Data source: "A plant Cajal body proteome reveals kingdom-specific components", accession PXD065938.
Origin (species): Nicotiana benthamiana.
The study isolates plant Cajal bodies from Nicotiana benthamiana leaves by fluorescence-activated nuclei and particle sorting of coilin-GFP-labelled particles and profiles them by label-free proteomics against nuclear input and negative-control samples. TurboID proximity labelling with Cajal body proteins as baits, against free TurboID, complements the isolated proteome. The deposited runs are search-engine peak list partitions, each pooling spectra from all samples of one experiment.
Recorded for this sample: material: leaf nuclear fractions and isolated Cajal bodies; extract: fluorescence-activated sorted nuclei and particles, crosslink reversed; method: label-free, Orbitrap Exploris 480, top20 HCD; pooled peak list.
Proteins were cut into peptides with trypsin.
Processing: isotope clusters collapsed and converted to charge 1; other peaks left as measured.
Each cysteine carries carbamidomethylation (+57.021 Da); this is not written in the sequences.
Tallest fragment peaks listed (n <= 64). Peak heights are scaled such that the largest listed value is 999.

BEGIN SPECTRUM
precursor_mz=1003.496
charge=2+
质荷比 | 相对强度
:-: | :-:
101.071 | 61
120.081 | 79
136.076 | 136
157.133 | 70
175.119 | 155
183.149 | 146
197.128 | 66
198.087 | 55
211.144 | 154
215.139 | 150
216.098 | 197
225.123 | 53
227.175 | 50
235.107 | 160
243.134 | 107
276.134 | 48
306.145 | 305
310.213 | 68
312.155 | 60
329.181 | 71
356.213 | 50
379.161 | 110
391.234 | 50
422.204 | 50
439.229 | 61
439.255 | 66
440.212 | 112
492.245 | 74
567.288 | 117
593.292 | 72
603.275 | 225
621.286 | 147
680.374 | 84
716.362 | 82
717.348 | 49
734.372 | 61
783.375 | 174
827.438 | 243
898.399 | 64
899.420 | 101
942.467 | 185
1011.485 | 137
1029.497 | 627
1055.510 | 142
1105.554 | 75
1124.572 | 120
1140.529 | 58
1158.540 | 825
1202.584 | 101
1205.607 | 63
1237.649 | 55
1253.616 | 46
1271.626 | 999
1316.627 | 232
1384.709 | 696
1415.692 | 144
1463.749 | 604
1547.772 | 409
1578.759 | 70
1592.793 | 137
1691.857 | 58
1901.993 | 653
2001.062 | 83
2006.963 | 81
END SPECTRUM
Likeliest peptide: ELSQYLLESDFLQTYR at M+1
Est. probability: 90%
Elemental formula: C91H137N21O30; Matched intensity: 62%; Bond coverage: 12 of 15; Neutral mass: 2004.977 Da (M+1 peak)
Labelled peaks: y10 1271.626, y9 1158.540, y11 1384.709, y8 1029.497, y12 1547.772, y6 827.438, b5-18 603.275, internal-SQ 216.098, y7 942.467, y1 175.119, a2 215.139, b5 621.286, y8-18 1011.485, Imm-Y 136.076, y4 567.288, b4-18 440.212, internal-SQY 379.161, b2 243.134, y5 680.374, b6-18 716.362, Imm-F 120.081, internal-LSQY 492.245, a5 593.292, internal-LSQ 329.181, Imm-Q 101.071, b6 734.372, y3 439.229, b3-18 312.155, y9-18 1140.529, internal-SQ-18 198.087, b2-18 225.123, internal-LL 227.175, y3-17 422.204, b6-17 717.348, y10-18 1253.616